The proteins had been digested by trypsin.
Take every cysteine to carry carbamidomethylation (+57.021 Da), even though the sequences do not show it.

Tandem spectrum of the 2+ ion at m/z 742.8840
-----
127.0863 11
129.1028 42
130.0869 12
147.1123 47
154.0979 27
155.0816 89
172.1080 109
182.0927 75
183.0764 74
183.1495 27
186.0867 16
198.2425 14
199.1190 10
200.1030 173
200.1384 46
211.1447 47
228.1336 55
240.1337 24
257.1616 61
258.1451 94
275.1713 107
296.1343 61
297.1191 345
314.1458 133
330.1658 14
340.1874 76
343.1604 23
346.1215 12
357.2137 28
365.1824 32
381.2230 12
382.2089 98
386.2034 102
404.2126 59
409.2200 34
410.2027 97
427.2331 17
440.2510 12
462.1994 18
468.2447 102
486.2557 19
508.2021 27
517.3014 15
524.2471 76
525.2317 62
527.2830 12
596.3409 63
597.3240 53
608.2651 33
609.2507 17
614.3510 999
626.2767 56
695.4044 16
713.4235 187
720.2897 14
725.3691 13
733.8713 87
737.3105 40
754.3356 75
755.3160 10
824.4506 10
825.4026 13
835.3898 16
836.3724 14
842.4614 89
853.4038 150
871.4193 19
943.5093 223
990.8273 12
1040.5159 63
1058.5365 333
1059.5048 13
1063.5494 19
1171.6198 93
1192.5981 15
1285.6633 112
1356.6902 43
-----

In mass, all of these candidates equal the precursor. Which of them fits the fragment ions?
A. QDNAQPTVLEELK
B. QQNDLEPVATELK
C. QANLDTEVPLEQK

C (QANLDTEVPLEQK). b and y ions with a match: 2 for A, 2 for B and 17 for C.

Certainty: confident, 99%
Fragment annotation: 129.10 -> y1-H2O; 130.09 -> y1-NH3; 147.11 -> y1; 172.11 -> a2; 182.09 -> b2-H2O; 183.08 -> b2-NH3; 183.15 -> internal PL-CO; 186.09 -> internal AN; 200.10 -> b2; 200.14 -> internal NL-CO; 211.14 -> internal PL; 228.13 -> internal NL; 257.16 -> y2-H2O; 258.15 -> y2-NH3; 275.17 -> y2; 296.13 -> b3-H2O; 297.12 -> b3-NH3; 314.15 -> b3; 330.17 -> internal LDT; 340.19 -> internal PLE; 343.16 -> internal NLD; 346.12 -> internal DTE; 357.21 -> y6++; 386.20 -> y3-H2O; 404.21 -> y3; 409.22 -> b4-H2O; 410.20 -> b4-NH3; 427.23 -> b4; 468.24 -> internal PLEQ; 517.30 -> y4; 524.25 -> b5-H2O; 525.23 -> b5-NH3; 596.34 -> y5-H2O; 597.32 -> y5-NH3; 614.35 -> y5; 626.28 -> b6-NH3; 695.40 -> y6-H2O; 713.42 -> y6; 733.87 -> p-H2O++; 754.34 -> b7-H2O; 755.32 -> b7-NH3; 824.45 -> y7-H2O; 842.46 -> y7; 853.40 -> b8-H2O; 871.42 -> b8; 943.51 -> y8; 1058.54 -> y9; 1063.55 -> b10-H2O; 1171.62 -> y10; 1285.66 -> y11; 1356.69 -> y12